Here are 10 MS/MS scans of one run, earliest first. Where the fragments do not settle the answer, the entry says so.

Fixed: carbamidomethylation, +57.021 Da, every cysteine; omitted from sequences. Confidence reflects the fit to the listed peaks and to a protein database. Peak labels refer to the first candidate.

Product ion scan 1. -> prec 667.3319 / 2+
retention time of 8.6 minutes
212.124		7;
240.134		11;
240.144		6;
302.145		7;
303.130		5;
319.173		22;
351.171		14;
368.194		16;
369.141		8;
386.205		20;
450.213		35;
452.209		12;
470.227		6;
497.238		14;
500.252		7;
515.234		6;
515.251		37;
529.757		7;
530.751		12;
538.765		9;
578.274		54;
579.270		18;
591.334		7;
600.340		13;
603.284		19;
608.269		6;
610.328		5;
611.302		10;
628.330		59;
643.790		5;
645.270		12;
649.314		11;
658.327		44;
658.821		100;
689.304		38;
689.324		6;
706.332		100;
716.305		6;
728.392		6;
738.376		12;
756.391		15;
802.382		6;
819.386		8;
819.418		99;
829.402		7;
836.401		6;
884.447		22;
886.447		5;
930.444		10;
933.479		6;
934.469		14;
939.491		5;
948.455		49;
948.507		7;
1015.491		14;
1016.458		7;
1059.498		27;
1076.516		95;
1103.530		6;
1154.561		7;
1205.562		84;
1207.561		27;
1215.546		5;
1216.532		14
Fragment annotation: no ion series assigned
Potential peptides: no peptide assigned

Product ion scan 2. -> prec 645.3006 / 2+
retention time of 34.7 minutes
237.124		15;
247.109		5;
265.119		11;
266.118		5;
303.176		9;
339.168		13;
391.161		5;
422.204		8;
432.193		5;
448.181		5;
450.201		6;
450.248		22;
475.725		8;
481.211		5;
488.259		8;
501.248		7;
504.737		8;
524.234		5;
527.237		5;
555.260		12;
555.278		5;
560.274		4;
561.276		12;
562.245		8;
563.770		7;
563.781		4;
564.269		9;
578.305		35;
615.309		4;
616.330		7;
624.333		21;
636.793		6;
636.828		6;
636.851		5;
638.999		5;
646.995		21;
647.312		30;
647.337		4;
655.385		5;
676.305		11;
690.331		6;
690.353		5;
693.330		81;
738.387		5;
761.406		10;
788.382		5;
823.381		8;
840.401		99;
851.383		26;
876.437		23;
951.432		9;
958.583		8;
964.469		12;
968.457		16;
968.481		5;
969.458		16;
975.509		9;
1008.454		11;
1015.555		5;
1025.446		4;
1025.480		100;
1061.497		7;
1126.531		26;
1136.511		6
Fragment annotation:
- 237.124: a2
- 247.109: b2-H2O
- 265.119: b2
- 303.176: y2
- 391.161: int. QFD
- 422.204: a4
- 432.193: b4-H2O
- 448.181: int. GQFD
- 450.201: b4
- 450.248: y3
- 475.725: y7-H2O²⁺
- 504.737: y8-NH3²⁺
- 555.260: y9-NH3²⁺
- 561.276: y4-NH3
- 563.770: y9²⁺
- 564.269: y9²⁺ iso1
- 578.305: y4
- 636.793: prec-NH3²⁺
- 676.305: y5-NH3
- 693.330: y5
- 823.381: y6-NH3
- 840.401: y6
- 951.432: y7-NH3
- 968.457: y7
- 969.458: y7 iso1
- 1008.454: y8-NH3
- 1025.480: y8
- 1126.531: y9
Potential peptides:
#1 YTGQFDQFQR	99%

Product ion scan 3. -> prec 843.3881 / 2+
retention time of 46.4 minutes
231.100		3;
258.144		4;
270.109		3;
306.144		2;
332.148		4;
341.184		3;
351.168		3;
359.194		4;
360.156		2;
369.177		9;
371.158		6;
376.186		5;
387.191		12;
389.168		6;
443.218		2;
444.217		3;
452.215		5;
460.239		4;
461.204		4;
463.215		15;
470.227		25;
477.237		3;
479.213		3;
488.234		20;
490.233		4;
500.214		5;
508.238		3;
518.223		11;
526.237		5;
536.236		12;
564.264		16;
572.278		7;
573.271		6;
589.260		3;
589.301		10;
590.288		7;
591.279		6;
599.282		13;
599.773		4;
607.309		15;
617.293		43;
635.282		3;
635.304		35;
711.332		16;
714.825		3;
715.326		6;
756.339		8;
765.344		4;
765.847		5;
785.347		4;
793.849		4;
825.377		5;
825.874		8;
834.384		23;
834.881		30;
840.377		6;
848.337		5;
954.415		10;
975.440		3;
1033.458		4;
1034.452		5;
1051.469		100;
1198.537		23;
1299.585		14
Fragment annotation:
- 231.100: int. TE
- 258.144: b3
- 332.148: int. TET
- 359.194: a4
- 369.177: b4-H2O
- 376.186: y4
- 387.191: b4
- 389.168: int. GTET
- 460.239: a5
- 463.215: y5
- 470.227: b5-H2O
- 479.213: int. TETF
- 488.234: b5
- 526.237: y10²⁺
- 564.264: y6
- 589.260: int. PNEFT
- 599.773: y11²⁺
- 607.309: a6
- 617.293: b6-H2O
- 635.304: b6
- 711.332: y7
- 714.825: y13²⁺
- 756.339: y14-H2O²⁺
- 765.344: y14²⁺
- 765.847: y14²⁺ iso1
- 785.347: y15-NH3²⁺
- 793.849: y15²⁺
- 834.384: prec-H2O²⁺
- 834.881: prec-NH3²⁺
- 840.377: y8
- 954.415: y9
- 975.440: b9
- 1033.458: y10-H2O
- 1034.452: y10-NH3
- 1051.469: y10
- 1198.537: y11
- 1299.585: y12
Potential peptides:
#1 VGTETFPNEFTSGDGK	99%

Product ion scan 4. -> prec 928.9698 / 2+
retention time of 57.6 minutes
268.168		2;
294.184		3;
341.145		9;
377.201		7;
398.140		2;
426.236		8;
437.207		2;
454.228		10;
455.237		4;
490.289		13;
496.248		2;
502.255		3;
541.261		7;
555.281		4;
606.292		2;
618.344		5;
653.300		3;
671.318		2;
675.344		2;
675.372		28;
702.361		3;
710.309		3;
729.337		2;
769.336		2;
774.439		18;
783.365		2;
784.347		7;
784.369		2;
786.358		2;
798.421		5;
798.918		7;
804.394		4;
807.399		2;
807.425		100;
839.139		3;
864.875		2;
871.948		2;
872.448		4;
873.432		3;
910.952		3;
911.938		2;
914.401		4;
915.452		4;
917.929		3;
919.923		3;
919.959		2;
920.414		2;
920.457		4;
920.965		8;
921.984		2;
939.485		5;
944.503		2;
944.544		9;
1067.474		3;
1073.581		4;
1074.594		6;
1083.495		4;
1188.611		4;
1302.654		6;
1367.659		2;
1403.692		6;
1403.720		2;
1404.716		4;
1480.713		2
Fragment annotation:
- 341.145: b3
- 377.201: y3
- 426.236: a4
- 437.207: b4-NH3
- 454.228: b4
- 490.289: y4
- 555.281: b5
- 618.344: y5
- 675.372: y6
- 702.361: y13²⁺
- 774.439: y7
- 798.421: y15-H2O²⁺
- 798.918: y15-NH3²⁺
- 807.425: y15²⁺
- 871.948: y16²⁺
- 872.448: y16²⁺ iso1
- 919.959: prec-H2O²⁺
- 920.457: prec-NH3²⁺
- 920.965: prec-NH3²⁺ iso1
- 944.544: y9
- 1083.495: b10
- 1188.611: y11
- 1302.654: y12
- 1367.659: b13
- 1403.692: y13
- 1480.713: b14
Potential peptides:
#1 NEPITNEN(+0.98)GLVGQLTEK	85%
#2 NEPITNN(+0.98)EGLVGQLTEK	15%

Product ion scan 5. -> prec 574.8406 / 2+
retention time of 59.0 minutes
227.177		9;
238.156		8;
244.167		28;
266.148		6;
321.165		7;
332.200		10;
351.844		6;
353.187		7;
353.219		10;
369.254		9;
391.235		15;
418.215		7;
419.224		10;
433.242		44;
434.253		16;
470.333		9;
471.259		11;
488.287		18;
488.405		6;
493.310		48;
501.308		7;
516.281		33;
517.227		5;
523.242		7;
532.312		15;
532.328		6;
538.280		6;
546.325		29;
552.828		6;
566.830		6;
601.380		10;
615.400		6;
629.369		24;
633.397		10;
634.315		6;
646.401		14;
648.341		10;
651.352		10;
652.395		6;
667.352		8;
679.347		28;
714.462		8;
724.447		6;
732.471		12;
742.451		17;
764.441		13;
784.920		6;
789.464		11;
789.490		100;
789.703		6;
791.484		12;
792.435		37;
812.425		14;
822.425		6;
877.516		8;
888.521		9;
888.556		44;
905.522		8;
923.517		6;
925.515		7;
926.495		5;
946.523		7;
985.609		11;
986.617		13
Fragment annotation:
- 227.177: int. IL
- 244.167: y2
- 332.200: a3
- 353.219: int. PVGV
- 470.333: y4
- 488.287: a5
- 493.310: y9²⁺
- 516.281: b5
- 629.369: int. PVGVYI
- 633.397: y5
- 651.352: a6
- 679.347: b6
- 732.471: y6
- 764.441: a7
- 789.490: y7
- 792.435: b7
- 877.516: a8
- 888.556: y8
- 905.522: b8
- 985.609: y9
- 986.617: y9 iso1
Potential peptides:
#1 YPVGVYILPK	99%

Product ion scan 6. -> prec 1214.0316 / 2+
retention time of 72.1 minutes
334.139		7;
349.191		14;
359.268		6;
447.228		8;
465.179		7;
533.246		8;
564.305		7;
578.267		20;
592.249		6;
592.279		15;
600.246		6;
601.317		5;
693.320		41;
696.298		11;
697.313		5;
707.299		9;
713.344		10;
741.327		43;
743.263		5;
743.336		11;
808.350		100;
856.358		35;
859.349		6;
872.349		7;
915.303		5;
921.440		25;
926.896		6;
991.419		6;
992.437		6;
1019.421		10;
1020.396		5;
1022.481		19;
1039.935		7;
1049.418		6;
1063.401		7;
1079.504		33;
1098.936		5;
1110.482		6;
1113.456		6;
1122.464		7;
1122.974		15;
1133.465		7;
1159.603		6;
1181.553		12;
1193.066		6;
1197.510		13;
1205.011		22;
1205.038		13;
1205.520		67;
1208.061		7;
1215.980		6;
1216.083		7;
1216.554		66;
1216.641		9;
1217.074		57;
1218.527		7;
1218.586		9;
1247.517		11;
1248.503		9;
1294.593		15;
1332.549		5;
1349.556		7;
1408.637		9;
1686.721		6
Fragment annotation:
- 334.139: int. AFD
- 349.191: y3
- 447.228: b4
- 465.179: int. AFDM
- 578.267: b5
- 592.279: y5
- 693.320: y6
- 696.298: y13-NH3²⁺
- 741.327: b6
- 808.350: y7
- 856.358: b7
- 921.440: y8
- 991.419: a8
- 1019.421: b8
- 1022.481: y9
- 1039.935: y18-NH3²⁺
- 1079.504: y10
- 1113.456: y19-NH3²⁺
- 1133.465: b9
- 1205.011: prec-H2O²⁺
- 1205.520: prec-NH3²⁺
- 1247.517: b10
- 1294.593: y12
- 1408.637: y13
- 1686.721: y15
Potential peptides:
#1 LAFDMYDYNNTGTIDTNEMAK	99%

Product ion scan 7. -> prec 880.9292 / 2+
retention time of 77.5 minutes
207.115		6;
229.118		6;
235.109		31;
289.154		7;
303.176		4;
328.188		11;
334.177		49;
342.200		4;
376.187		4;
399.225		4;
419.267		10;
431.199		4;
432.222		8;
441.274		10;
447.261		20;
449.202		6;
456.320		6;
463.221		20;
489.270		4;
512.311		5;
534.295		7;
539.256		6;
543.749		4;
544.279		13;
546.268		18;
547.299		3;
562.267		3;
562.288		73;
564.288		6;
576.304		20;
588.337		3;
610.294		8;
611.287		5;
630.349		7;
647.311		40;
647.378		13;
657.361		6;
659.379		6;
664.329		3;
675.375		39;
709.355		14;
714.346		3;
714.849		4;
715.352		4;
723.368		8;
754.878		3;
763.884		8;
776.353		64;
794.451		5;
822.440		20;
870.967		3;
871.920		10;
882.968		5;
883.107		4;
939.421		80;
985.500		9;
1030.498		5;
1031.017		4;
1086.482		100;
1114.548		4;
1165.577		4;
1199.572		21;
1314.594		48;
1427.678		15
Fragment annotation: no ion series assigned
Potential peptides: no peptide assigned

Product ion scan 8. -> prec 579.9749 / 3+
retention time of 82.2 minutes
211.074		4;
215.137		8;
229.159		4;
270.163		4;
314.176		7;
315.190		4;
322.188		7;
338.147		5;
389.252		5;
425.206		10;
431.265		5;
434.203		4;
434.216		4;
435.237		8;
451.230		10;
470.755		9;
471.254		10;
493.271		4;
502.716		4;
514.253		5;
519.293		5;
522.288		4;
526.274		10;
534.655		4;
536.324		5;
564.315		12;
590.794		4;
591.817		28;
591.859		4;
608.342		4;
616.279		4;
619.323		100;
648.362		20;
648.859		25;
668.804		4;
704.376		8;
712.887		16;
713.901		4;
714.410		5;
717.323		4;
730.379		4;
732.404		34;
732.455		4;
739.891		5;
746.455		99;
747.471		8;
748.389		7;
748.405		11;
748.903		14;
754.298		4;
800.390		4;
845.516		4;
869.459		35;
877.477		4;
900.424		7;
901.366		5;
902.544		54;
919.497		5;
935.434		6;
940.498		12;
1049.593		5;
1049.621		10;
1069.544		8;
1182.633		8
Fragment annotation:
- 215.137: a2
- 314.176: b3
- 322.188: y2
- 425.206: b4-H2O
- 435.237: y7²⁺
- 451.230: int. VE(+14.02)AH
- 470.755: y8²⁺
- 471.254: y8²⁺ iso1
- 591.817: y10²⁺
- 619.323: y5
- 648.362: y11²⁺
- 648.859: y11²⁺ iso1
- 704.376: y12-NH3²⁺
- 712.887: y12²⁺
- 732.404: y6
- 739.891: y13-NH3²⁺
- 748.405: y13²⁺
- 748.903: y13²⁺ iso1
- 869.459: b8
- 940.498: y8
- 1182.633: y10
Potential peptides:
#1 ELAELVE(+14.02)AHLPEAFR	70%

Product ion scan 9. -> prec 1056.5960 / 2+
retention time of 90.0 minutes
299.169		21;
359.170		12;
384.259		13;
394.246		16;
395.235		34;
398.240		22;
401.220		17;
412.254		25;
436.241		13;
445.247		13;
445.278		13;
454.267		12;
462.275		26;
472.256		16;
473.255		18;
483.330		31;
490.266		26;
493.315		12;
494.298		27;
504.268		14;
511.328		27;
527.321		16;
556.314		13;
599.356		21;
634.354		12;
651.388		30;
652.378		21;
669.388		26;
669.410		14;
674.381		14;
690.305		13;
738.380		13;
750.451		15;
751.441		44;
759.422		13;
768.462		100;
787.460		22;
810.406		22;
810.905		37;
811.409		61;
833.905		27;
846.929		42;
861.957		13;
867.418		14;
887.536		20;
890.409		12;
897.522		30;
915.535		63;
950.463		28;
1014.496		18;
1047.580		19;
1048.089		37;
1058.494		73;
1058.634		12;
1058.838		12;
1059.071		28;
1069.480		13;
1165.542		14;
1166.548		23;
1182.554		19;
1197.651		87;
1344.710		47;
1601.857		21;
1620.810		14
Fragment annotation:
- 299.169: b3
- 384.259: a4
- 394.246: b4-H2O
- 395.235: b4-NH3
- 412.254: b4
- 483.330: a5
- 493.315: b5-H2O
- 494.298: b5-NH3
- 511.328: b5
- 651.388: b7-H2O
- 652.378: b7-NH3
- 669.388: b7
- 674.381: y6
- 750.451: b8-H2O
- 751.441: b8-NH3
- 768.462: b8
- 787.460: y7
- 887.536: a9
- 897.522: b9-H2O
- 915.535: b9
- 1047.580: prec-H2O²⁺
- 1048.089: prec-NH3²⁺
- 1197.651: b12
- 1344.710: y12
- 1601.857: y15
Potential peptides:
#1 QIGLVSAVFPANQLVDEAIK	90%

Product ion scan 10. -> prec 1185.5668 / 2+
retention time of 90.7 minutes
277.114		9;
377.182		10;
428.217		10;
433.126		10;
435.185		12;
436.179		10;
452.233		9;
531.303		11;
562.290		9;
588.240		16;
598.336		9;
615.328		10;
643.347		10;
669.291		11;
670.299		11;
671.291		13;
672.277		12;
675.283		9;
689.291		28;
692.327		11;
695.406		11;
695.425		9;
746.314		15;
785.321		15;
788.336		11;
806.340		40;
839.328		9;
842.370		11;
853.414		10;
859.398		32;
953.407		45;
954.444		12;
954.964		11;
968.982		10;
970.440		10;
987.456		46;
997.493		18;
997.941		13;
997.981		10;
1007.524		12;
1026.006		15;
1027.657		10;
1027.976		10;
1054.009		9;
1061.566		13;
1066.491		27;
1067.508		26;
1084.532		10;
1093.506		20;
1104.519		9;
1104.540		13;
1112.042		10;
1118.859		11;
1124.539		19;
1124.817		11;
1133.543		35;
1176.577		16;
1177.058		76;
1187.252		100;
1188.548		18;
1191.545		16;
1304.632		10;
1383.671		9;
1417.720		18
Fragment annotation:
- 428.217: b4
- 435.185: y6
- 588.240: b5
- 669.291: y8
- 671.291: b6-H2O
- 672.277: b6-NH3
- 689.291: b6
- 692.327: y14²⁺
- 746.314: b7
- 788.336: y9-H2O
- 806.340: y9
- 842.370: b8-NH3
- 859.398: b8
- 953.407: y10
- 970.440: b9-NH3
- 987.456: b9
- 1054.009: b20²⁺
- 1066.491: y11
- 1093.506: y21²⁺
- 1104.540: b21²⁺
- 1124.539: b22-NH3²⁺
- 1176.577: prec-H2O²⁺
- 1177.058: prec-NH3²⁺
- 1191.545: b11
- 1304.632: b12
- 1383.671: y14
- 1417.720: b13
Potential peptides:
#1 LADQCTGLQGFLIFHSFGGGTGS	99%

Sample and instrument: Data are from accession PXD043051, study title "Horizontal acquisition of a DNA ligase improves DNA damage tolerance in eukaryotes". This sample is of Adineta vaga origin. Digest: trypsin. The peptides were measured on timsTOF Pro.